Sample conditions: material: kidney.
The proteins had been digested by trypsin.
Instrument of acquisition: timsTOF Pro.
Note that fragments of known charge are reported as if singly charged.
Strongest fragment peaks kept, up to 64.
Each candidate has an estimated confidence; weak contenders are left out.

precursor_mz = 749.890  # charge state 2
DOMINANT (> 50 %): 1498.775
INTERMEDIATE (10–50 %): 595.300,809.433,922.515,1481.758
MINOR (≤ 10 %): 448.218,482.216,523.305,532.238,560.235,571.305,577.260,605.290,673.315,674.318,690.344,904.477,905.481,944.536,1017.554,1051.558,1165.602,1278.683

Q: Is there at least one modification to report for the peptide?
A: Yes, the peptide has hydroxyisobutyrylation on K7 and carbamidomethylation on C9.

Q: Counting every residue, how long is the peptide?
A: 11 residues long.

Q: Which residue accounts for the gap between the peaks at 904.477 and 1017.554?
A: Here the gap is 113.077, a match for leucine or isoleucine (L/I) with its residue mass of 113.084.

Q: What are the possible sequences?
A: YGLNELK[+86.0368]LC[+57.0215]FR
P(correct): 90%
Competing matches: -

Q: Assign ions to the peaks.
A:
ion	m/z
b4	448.218
y3	482.216
b5-NH3	560.235
int NELK[+86.0368]	571.305
b5	577.260
y4	595.300
b6-NH3	673.315
b6	690.344
y5	809.433
b7	904.477
y6-NH3	905.481
y6	922.515
b8	1017.554
y7	1051.558
y8	1165.602
y9	1278.683
prec	1498.775

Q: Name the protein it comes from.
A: ATP-binding cassette sub-family D member 3 (Abcd3, P55096), residues 145 to 155.

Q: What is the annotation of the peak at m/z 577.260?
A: m/z 577.260 is b5: the first 5 residues (YGLNE), charge 1+.

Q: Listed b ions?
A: b4, b5, b6, b7 and b8.